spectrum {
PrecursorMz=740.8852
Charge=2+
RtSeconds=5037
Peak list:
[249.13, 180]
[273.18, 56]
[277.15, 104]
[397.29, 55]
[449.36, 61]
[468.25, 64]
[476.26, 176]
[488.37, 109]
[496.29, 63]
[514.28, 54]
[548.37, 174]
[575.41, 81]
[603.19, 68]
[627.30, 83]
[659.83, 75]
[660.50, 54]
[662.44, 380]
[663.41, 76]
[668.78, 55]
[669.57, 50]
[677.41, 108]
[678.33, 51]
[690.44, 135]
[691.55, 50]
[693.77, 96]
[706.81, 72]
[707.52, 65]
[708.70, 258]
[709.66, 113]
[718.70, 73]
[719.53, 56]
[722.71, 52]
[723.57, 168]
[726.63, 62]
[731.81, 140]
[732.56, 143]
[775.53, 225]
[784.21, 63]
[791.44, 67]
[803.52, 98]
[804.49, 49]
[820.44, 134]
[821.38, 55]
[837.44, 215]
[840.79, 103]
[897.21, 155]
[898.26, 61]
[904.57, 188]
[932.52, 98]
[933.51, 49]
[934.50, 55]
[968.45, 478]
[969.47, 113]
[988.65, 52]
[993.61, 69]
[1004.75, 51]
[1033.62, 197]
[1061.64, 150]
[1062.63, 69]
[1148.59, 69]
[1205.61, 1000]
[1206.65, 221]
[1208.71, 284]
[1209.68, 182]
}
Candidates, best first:
* [Carbamidomethyl]-SKFEELSDSLIR (75%)
* SK[Carbamidomethyl]FEELSDSLIR (10%)
* none of these (15%)
Measured neutral mass: 1479.756 Da
Fragment assignments (best match):
* 273.18 = b2+
* 488.37 = y4+
* 690.44 = y6+
* 691.55 = y6+ M+1
* 731.81 = p-H2O++
* 791.44 = b6+
* 803.52 = y7+
* 804.49 = y7+ M+1
* 932.52 = y8+
* 933.51 = y8+ M+1
* 993.61 = b8+
* 1061.64 = y9+
* 1208.71 = y10+
* 1209.68 = y10+ M+1

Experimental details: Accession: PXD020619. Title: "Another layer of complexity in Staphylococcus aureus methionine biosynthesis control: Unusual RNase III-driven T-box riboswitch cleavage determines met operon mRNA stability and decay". Sample from Staphylococcus aureus subsp. aureus str. Newman. Conditions of this sample: strain: Newman; material: cells; medium: chemically defined medium without methionine; treatment: methionine addition after methionine deprivation; dose: 10 mM methionine; time: 60 min after methionine addition; method: Orbitrap Elite, label-free. Cleavage enzyme: trypsin. Peptides were fragmented with CID. Expect fragment mass errors of up to 0.5 m/z.